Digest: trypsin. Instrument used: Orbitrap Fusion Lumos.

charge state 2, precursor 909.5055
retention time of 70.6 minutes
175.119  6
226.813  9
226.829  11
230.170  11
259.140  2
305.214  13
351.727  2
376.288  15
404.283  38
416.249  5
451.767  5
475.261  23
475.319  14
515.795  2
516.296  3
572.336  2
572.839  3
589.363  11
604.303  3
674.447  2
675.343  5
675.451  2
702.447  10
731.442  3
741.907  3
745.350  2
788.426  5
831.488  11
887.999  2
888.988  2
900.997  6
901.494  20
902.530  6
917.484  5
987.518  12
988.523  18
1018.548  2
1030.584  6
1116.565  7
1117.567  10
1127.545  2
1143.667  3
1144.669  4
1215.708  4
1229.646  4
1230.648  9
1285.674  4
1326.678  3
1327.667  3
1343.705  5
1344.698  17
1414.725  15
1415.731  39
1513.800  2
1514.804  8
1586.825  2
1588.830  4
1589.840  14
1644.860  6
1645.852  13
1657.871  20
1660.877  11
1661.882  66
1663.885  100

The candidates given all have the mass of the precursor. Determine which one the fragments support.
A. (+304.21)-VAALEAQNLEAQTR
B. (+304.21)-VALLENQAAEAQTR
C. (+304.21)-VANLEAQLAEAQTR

Candidate C.

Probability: 99%
Fragment ions: 404.28: b1+; 475.26: y4+; 376.29: a1+; 1414.73: y13+; 475.32: b2+; 305.21: intact tag; 987.52: y9+; 831.49: b5+; 589.36: b3+; 702.45: b4+; 1116.57: y10+; 175.12: y1+; 901.00: parent-NH3++; 1030.58: b7+; 902.53: b6+; 788.43: y7+; 675.34: y6+; 1229.65: y11+; 604.30: y5+; 1143.67: b8+; 572.34: b3-NH3+; 674.45: a4+; 259.14: y2-NH3+